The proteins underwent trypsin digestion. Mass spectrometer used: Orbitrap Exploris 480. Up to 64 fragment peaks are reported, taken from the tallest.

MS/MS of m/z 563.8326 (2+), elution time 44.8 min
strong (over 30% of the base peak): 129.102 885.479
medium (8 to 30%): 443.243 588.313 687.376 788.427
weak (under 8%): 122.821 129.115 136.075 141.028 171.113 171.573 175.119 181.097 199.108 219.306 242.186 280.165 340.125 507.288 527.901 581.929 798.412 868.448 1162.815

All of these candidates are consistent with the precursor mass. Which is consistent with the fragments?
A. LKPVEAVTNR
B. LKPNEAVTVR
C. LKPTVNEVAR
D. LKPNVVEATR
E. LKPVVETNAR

C, LKPTVNEVAR. Matches among the b and y ions: 6 for A, 6 for B, 8 for C, 6 for D and 6 for E.

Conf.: confident
Assignments:
| m/z | ion |
|---|---|
| 175.119 | y1 |
| 588.313 | y5 |
| 687.376 | y6 |
| 788.427 | y7 |
| 885.479 | y8 |
| 443.243 | y8²⁺ |
| 507.288 | y9²⁺ |
| 242.186 | b2 |
| 868.448 | y8-NH3 |
| 171.113 | internal VA |
| 181.097 | internal PT-H2O |
| 199.108 | internal PT |
| 129.115 | imm. R |